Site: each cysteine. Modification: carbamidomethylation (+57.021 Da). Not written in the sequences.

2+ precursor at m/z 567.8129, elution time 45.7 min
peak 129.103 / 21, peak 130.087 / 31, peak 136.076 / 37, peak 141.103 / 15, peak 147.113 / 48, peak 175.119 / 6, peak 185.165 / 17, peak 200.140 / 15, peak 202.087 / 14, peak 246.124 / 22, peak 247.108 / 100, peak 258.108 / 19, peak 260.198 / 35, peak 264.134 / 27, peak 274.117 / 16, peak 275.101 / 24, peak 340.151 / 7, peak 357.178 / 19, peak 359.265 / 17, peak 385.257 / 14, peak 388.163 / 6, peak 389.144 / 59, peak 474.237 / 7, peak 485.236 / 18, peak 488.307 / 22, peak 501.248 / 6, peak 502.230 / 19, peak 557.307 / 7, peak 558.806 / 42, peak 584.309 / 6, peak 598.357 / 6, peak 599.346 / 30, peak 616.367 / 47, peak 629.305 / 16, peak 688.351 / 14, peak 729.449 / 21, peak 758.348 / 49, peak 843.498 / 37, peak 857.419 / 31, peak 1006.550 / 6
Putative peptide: QYNIQEVIK 99%
Modified residues: none
Theoretical neutral mass: 1133.6081 Da
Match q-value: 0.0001
From protein: Ribonuclease E (rne, Q57DJ7)
Protein's organism: Brucella abortus
Order not shown by the fragments: none
Ion assignments:
- 129.103: y1-18
- 130.087: y1-17
- 136.076: immonium Y
- 147.113: y1
- 258.108: internal-QE
- 260.198: y2
- 264.134: a2
- 274.117: b2-18
- 275.101: b2-17
- 357.178: internal-QEV
- 359.265: y3
- 388.163: b3-18
- 389.144: b3-17
- 485.236: internal-NIQE
- 488.307: y4
- 501.248: b4-18
- 502.230: b4-17
- 558.806: precursor-18^2
- 598.357: y5-18
- 599.346: y5-17
- 616.367: y5
- 629.305: b5-18
- 729.449: y6
- 758.348: b6-18
- 843.498: y7
- 857.419: b7-18
- 1006.550: y8

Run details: The sample analysed here came from Brucella abortus. Cells were washed, sonicated in lysis buffer, then proteins were reduced, alkylated and trypsin-digested in solution. Nano-LC C18, 195 min gradient, Q Exactive HF, data-dependent top-15 HCD, label-free quantification with Proteome Discoverer/SEQUEST. Conditions of this sample: strain: 104-M; material: cells. The peptides come from proteins digested with trypsin.